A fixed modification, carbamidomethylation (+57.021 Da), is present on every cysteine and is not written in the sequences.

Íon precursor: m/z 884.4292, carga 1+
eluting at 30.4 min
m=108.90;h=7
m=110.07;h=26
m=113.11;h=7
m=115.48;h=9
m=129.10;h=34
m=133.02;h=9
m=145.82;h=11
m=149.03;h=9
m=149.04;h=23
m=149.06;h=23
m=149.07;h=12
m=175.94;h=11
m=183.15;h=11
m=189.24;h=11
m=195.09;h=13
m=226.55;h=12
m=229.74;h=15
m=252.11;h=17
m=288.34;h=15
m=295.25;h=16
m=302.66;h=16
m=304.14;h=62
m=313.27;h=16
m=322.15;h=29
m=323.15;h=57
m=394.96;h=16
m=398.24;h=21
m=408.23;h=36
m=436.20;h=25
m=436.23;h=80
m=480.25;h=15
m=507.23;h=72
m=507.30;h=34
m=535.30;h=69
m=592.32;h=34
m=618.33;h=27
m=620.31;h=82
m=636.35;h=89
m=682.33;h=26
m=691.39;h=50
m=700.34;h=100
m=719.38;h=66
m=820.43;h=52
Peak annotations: 700.34 is y7; 322.15 is b3 +SPH; 436.20 is b5 +GG; 507.23 is b6 +A; 620.31 is b7 +L; 719.38 is b8 +V; 636.35 is y7-CH4SO; 592.32 is a7; 691.39 is a8; 820.43 is parent-CH4SO; 252.11 is int(HGG); 323.15 is int(HGGA); 110.07 is H immonium
Candidate sequences:
1. SPHGGALVM[+15.9949] | 99%
Calculated monoisotopic mass: 883.4222 Da
Mass error: -0.3 ppm
Bond coverage: 6 of 8
Protein: Integrator complex subunit 1 (INTS1, Q8N201)
Protein positions: 1415-1423
Species: Homo sapiens
Observed mass: 883.422 Da

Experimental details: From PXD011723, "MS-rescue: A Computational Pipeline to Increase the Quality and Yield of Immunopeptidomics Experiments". The specimen is from Homo sapiens. Detergent lysis, W6/32 anti-HLA class I immunoprecipitation, acid elution, reversed-phase prefractionation pooled into two fractions (odd/even), nano-UPLC-MS/MS on Orbitrap Fusion Lumos, unspecific cleavage, label-free. The spectra come from peptides that were not subjected to protease digestion. MS used: Orbitrap Fusion Lumos.